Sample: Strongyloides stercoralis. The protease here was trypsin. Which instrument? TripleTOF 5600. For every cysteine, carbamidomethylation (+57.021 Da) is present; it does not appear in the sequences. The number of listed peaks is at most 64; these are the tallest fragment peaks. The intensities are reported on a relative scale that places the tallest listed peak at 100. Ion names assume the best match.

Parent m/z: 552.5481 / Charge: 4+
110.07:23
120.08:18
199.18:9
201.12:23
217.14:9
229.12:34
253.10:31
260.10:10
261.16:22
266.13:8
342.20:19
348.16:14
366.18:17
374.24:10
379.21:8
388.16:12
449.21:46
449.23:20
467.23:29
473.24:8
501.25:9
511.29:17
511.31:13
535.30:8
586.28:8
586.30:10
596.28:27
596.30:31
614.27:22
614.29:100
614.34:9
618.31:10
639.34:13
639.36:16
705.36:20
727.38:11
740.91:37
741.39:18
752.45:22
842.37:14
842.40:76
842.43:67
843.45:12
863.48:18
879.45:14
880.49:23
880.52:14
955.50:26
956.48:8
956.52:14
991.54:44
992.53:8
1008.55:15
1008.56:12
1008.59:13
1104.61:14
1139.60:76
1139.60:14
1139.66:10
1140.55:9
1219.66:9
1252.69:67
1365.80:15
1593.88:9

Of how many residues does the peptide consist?
Its length is 18 residues.

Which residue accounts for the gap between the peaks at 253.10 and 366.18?
Gap of 113.08 observed, consistent with residue mass 113.08 for leucine or isoleucine (L/I).

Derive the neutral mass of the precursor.
2206.163 Da, where the mass equals 4 times (m/z − 1.00728).

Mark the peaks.
261.16 (y_2 +NK); 374.24 (y_3 +L); 511.31 (y_4 +H); 639.36 (y_5 +Q); 752.45 (y_6 +I); 880.49 (y_7 +Q); 1008.56 (y_8 +Q); 1139.60 (y_9 +M); 1252.69 (y_10 +L); 740.91 (y_12++ +DL); 1593.88 (y_13 +L); 253.10 (b_2 +HD); 366.18 (b_3 +L); 467.23 (b_4 +T); 614.29 (b_5 +F); 727.38 (b_6 +L); 842.40 (b_7 +D); 955.50 (b_8 +L); 863.48 (y_7-NH3); 991.54 (y_8-NH3); 348.16 (b_3-H2O); 449.21 (b_4-H2O); 596.28 (b_5-H2O); 586.30 (a_5); 229.12 (DL internal); 266.13 (QH internal); 342.20 (LDL internal); 379.21 (IQH internal); 110.07 (Imm-H); 120.08 (Imm-F)

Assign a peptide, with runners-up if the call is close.
HDLTFLDLLMQQIQHLNK
How sure: confident, 99%

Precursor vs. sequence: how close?
Theoretical m/z = 552.5465, thus error = +2.9 ppm.

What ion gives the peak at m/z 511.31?
The m/z 511.31 peak is y_4, meaning the last 4 residues (HLNK), charge 1+.

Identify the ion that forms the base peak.
The ion at m/z 614.29 is b_5, corresponding to the first 5 residues (HDLTF), charge 1+.

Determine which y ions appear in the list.
y2, y3, y4, y5, y6, y7, y8, y9, y10, y12 and y13.